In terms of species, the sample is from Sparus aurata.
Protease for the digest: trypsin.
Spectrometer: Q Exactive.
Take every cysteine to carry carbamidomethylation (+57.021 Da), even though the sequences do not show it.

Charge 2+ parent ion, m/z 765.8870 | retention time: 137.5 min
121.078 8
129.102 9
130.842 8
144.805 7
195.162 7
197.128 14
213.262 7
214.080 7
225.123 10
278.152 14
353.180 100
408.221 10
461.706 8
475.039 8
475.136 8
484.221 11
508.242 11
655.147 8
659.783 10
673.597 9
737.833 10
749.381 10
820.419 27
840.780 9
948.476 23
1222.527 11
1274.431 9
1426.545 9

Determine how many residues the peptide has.
Residue count: 13.

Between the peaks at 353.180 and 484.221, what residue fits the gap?
Observed difference: 131.041. Matching residue: methionine (M). Residue mass: 131.040.

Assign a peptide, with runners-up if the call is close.
(pyro)-QLQMVQAQLTEMK
Probability: 99%

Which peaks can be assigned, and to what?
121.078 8 n/a
129.102 9 y1-18
130.842 8 n/a
144.805 7 n/a
195.162 7 n/a
197.128 14 a2
213.262 7 n/a
214.080 7 n/a
225.123 10 b2
278.152 14 y2
353.180 100 b3
408.221 10 n/a
461.706 8 n/a
475.039 8 n/a
475.136 8 n/a
484.221 11 b4
508.242 11 y4
655.147 8 n/a
659.783 10 n/a
673.597 9 n/a
737.833 10 n/a
749.381 10 y6
820.419 27 y7
840.780 9 n/a
948.476 23 y8
1222.527 11 n/a
1274.431 9 n/a
1426.545 9 n/a